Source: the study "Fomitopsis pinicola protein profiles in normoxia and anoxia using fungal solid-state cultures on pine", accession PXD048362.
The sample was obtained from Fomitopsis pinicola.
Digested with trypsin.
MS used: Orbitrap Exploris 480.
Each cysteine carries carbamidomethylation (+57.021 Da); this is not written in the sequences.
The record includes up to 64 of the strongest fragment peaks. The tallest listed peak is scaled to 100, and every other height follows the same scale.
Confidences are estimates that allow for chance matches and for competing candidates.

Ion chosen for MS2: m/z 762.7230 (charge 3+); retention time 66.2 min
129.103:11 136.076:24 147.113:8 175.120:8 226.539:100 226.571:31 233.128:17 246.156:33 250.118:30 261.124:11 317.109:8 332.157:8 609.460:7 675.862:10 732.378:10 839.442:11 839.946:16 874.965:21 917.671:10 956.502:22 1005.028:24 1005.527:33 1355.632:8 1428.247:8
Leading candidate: NYPYATINPEEARIPVPDAR
Chance of being right: 90%
Close rivals: nothing close
PTMs: none; Chemical formula: C102H156N28O32; Calculated mass: 2285.1440 Da; Error: +1.4 ppm; Intensity explained: 49%; Bonds covered: 7 of 19; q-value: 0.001; Precursor neutral mass: 2285.147 Da; Residues whose order the peaks leave open: N1-Y2, T6-I7, N8-D18
Annotation:
129.103 11 none
136.076 24 imm. Y
147.113 8 none
175.120 8 y1
226.539 100 none
226.571 31 none
233.128 17 none
246.156 33 y2
250.118 30 a2
261.124 11 none
317.109 8 none
332.157 8 none
609.460 7 none
675.862 10 none
732.378 10 y13^2
839.442 11 y15^2
839.946 16 y15^2 isotope
874.965 21 y16^2
917.671 10 none
956.502 22 y17^2
1005.028 24 y18^2
1005.527 33 y18^2 isotope
1355.632 8 none
1428.247 8 none